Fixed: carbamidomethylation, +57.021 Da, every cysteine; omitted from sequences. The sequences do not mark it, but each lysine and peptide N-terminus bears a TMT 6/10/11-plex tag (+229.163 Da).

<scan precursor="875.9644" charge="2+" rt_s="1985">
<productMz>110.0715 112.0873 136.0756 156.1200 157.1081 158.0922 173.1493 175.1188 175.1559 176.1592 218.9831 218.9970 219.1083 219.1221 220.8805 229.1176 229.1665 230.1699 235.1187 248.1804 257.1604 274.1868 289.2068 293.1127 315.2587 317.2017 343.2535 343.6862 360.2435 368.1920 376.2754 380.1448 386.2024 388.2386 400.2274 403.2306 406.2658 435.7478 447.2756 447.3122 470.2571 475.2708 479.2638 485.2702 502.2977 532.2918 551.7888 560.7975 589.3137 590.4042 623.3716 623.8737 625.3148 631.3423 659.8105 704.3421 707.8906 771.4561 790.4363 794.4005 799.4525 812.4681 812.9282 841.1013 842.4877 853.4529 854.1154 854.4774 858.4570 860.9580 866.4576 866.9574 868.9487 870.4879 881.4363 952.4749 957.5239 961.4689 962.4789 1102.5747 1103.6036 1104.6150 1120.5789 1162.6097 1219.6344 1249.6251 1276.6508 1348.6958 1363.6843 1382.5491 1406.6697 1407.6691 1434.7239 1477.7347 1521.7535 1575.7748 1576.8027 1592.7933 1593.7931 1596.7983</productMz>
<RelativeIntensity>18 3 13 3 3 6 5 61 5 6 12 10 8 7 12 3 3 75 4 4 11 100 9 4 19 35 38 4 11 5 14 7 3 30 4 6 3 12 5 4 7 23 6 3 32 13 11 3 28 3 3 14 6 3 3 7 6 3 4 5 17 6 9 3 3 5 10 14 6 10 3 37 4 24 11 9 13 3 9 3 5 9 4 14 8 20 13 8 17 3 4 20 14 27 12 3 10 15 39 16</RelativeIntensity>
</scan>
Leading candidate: SASGGPLASYEVEVR (prob. 0.99)
Chemical formula: C73[13C]4H124N19[15N]O26; Calculated mass: 1749.9100 Da; Precursor mass error: +2.4 ppm; Share of listed intensity explained: 61%; Cleavages seen: 13 of 14; Stretches of unproven order: P6-L7
Peaks accounted for:
- 112.09: imm. R-NH3
- 136.08: imm. Y
- 157.11: y1-H2O
- 158.09: y1-NH3
- 175.12: y1
- 229.12: int. EV
- 230.17: cleaved tag
- 257.16: y2-NH3
- 274.19: y2
- 289.21: a1
- 293.11: int. YE
- 317.20: b1
- 360.24: a2
- 380.14: int. SYE
- 386.20: y3-NH3
- 388.24: b2
- 403.23: y3
- 447.28: a3
- 475.27: b3
- 485.27: y4-NH3
- 502.30: y4
- 532.29: b4
- 589.31: b5
- 631.34: y5
- 771.46: a7
- 794.40: y6
- 799.45: b7
- 842.49: a8
- 866.96: precursor-H2O++
- 870.49: b8
- 881.44: y7
- 952.47: y8
- 957.52: b9
- 1102.57: b10-H2O
- 1120.58: b10
- 1162.61: y10
- 1219.63: y11
- 1249.63: b11
- 1276.65: y12
- 1348.70: b12
- 1363.68: y13
- 1434.72: y14
- 1477.73: b13
- 1576.80: b14

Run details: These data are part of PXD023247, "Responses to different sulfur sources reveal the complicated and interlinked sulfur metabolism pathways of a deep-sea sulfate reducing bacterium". Species of origin: Oceanidesulfovibrio marinus. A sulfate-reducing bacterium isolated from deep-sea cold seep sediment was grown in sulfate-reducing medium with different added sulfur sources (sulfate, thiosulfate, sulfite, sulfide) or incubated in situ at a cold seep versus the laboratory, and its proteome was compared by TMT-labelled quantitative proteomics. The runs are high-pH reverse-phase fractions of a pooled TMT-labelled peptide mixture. Experimental condition: run type: fraction series; strain: CS1; material: cells. The enzyme used for digestion was trypsin. MS/MS on Q Exactive Plus, fragmentation by HCD.